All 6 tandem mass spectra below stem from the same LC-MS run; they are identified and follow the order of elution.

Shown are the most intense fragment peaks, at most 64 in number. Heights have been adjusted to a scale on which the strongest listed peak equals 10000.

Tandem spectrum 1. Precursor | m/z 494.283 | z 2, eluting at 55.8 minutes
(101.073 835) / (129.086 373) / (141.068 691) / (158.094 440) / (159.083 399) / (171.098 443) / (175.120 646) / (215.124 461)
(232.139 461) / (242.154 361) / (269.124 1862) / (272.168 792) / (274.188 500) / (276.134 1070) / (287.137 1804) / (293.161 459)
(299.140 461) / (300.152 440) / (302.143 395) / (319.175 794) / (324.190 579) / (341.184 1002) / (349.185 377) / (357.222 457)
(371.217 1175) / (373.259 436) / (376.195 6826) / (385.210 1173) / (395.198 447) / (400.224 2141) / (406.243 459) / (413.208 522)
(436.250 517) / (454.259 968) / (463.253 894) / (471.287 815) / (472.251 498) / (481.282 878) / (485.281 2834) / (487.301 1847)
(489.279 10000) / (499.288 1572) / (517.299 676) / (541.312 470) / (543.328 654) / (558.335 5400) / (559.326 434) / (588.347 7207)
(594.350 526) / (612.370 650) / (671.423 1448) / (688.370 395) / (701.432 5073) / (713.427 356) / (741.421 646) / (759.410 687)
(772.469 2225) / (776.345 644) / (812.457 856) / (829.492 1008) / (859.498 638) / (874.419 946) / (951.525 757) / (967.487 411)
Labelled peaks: [(141.068, "b_2-18"), (158.094, "y_1-17"), (175.120, "y_1"), (232.139, "y_2"), (269.124, "b_3-18"), (287.137, "b_3"), (319.175, "y_3"), (376.195, "y_4"), (400.224, "b_4"), (406.243, "y_8-18^2"), (472.251, "y_5-17"), (481.282, "b_5-18"), (485.281, "precursor-18^2"), (489.279, "y_5"), (499.288, "b_5"), (588.347, "y_6"), (612.370, "b_6"), (701.432, "y_7"), (829.492, "y_8")]
Possible identities:
* GTQLVLGSGR, confident

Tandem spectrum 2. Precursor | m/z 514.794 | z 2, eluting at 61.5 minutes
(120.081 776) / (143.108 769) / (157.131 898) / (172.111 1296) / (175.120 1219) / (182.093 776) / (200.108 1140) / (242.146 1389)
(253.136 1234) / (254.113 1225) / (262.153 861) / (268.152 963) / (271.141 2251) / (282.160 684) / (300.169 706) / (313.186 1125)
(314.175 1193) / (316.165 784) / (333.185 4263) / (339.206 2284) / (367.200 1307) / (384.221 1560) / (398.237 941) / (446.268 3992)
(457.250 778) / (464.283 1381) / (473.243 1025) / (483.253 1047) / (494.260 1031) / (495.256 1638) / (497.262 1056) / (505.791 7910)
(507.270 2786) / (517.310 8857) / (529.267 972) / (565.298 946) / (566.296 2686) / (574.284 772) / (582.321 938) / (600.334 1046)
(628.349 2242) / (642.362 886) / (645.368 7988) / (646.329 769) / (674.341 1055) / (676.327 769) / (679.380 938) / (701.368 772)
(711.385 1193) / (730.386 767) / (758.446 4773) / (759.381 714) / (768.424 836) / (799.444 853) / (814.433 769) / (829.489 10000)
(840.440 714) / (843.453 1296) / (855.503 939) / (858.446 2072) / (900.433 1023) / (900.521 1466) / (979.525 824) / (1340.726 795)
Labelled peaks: [(172.111, "a_2"), (175.120, "y_1"), (182.093, "b_2-18"), (254.113, "b_3-17"), (262.153, "y_2"), (271.141, "b_3"), (313.186, "ALQ internal"), (316.165, "y_3-17"), (333.185, "y_3"), (367.200, "b_4-17"), (384.221, "b_4"), (446.268, "y_4"), (495.256, "b_5-17"), (505.791, "precursor-18^2"), (517.310, "y_5"), (566.296, "b_6-17"), (628.349, "y_6-17"), (645.368, "y_6"), (679.380, "b_7-17"), (758.446, "y_7"), (829.489, "y_8"), (900.521, "y_9")]
Possible identities:
* QAALQAIASR, confident

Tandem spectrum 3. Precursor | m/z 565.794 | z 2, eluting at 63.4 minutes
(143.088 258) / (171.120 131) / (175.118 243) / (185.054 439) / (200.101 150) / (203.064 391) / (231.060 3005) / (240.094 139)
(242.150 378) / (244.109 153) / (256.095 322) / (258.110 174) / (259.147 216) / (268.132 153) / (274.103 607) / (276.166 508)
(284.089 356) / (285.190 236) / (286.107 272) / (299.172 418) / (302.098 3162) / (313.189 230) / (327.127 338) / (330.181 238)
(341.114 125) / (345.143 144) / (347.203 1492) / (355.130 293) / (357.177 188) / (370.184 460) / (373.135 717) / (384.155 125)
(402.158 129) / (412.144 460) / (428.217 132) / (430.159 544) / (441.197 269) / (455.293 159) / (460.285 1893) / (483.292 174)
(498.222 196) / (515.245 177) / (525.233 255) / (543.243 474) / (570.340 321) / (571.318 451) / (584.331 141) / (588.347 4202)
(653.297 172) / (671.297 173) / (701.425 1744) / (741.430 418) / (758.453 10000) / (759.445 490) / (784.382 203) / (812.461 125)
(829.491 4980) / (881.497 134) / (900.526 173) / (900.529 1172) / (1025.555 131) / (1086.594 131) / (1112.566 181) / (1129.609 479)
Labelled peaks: [(175.118, "y_1"), (200.101, "AAG internal"), (203.064, "a_2"), (231.060, "b_2"), (242.150, "LQ internal"), (258.110, "DAA internal"), (274.103, "a_3"), (276.166, "y_2"), (284.089, "b_3-18"), (299.172, "GLQ internal"), (302.098, "b_3"), (313.189, "QIA internal"), (330.181, "y_3-17"), (345.143, "a_4"), (347.203, "y_3"), (355.130, "b_4-18"), (373.135, "b_4"), (412.144, "b_5-18"), (430.159, "b_5"), (460.285, "y_4"), (515.245, "a_6"), (525.233, "b_6-18"), (543.243, "b_6"), (570.340, "y_5-18"), (571.318, "y_5-17"), (588.347, "y_5"), (653.297, "b_7-18"), (671.297, "b_7"), (701.425, "y_6"), (741.430, "y_7-17"), (758.453, "y_7"), (784.382, "b_8"), (812.461, "y_8-17"), (829.491, "y_8"), (900.526, "y_9")]
Possible identities:
* DDAAGLQIATR, confident

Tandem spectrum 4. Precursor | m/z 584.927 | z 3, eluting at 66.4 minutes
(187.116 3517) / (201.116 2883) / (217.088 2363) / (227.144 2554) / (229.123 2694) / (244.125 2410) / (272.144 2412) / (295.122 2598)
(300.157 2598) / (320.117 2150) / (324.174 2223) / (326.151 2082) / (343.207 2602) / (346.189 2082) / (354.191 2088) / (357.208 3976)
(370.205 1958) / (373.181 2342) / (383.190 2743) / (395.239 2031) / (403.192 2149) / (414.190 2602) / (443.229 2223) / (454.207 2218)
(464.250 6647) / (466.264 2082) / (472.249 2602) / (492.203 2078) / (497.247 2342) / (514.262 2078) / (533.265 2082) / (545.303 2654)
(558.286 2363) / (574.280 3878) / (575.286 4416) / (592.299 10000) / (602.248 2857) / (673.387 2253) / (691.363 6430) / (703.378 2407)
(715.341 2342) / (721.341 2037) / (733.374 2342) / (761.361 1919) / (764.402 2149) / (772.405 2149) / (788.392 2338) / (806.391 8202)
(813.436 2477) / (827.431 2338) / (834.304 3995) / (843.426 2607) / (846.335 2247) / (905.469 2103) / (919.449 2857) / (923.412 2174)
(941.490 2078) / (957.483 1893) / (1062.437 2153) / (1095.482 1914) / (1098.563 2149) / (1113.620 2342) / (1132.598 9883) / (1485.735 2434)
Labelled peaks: [(346.189, "y_6^2"), (464.250, "y_4"), (574.280, "y_5-18"), (575.286, "y_5-17"), (592.299, "y_5"), (691.363, "y_6"), (788.392, "y_7-18"), (806.391, "y_7"), (834.304, "b_9")]
Possible identities:
* TDMGGEGADIDVQTSTR, fairly confident

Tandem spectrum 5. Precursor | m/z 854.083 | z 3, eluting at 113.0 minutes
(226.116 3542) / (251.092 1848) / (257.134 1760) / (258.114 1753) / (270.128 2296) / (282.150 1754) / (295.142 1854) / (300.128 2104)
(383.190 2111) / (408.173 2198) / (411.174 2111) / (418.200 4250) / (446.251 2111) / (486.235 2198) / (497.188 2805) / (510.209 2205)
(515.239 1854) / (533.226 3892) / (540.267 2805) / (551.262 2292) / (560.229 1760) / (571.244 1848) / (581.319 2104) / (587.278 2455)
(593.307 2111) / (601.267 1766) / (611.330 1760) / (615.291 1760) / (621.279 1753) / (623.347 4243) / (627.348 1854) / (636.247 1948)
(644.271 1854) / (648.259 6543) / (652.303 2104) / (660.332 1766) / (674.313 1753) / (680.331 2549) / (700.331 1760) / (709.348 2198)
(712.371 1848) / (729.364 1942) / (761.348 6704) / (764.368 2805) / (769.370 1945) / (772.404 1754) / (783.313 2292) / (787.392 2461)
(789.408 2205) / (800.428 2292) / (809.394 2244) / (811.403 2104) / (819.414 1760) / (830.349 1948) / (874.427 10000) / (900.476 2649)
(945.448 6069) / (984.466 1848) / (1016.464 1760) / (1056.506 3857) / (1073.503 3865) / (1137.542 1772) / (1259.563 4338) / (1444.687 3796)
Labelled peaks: [(258.114, "y_4-18^2"), (282.150, "b_3-17"), (418.200, "y_3"), (533.226, "y_4"), (621.279, "y_11-18^2"), (623.347, "b_6"), (648.259, "y_5"), (761.348, "y_6"), (769.370, "b_7-17"), (874.427, "y_7"), (945.448, "y_8"), (1056.506, "y_9-17"), (1073.503, "y_9"), (1259.563, "y_11"), (1444.687, "y_13")]
Possible identities:
* GLQPQVYTGTAGQGEQALLDDNER, fairly confident

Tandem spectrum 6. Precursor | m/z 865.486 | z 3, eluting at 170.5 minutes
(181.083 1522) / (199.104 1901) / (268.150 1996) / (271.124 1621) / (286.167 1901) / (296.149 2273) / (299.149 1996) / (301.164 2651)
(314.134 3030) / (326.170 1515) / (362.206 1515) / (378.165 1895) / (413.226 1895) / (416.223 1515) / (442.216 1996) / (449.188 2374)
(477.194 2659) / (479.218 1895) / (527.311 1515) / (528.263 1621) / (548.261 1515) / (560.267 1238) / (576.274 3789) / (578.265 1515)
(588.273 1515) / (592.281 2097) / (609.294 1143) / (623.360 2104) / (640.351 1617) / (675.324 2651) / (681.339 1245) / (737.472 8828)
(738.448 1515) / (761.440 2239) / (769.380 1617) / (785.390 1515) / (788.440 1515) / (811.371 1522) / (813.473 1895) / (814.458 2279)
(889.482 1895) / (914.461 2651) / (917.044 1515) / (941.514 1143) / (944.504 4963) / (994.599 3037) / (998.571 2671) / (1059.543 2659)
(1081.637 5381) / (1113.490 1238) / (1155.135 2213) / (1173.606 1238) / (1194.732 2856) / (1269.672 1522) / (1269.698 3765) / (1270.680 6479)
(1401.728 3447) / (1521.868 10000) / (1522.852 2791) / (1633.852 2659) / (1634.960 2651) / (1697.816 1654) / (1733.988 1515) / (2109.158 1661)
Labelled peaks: [(314.134, "PTD internal"), (362.206, "YVV internal"), (378.165, "DYV internal"), (528.263, "PETIS internal"), (737.472, "y_7"), (761.440, "y_14^2"), (917.044, "y_17^2"), (994.599, "y_9"), (998.571, "y_18^2"), (1081.637, "y_10"), (1155.135, "y_21^2"), (1194.732, "y_11"), (1521.868, "y_14"), (1634.960, "y_15"), (1733.988, "y_16")]
Possible identities:
* LATPTDYVVLPETISKEPLGPVVR, fairly confident

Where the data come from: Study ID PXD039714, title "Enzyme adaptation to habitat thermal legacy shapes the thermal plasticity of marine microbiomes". Sample details: organism: marine sediment microbial community; material: marine sediment proteome. Protease: trypsin. Measurements were performed with TripleTOF 5600 as the instrument.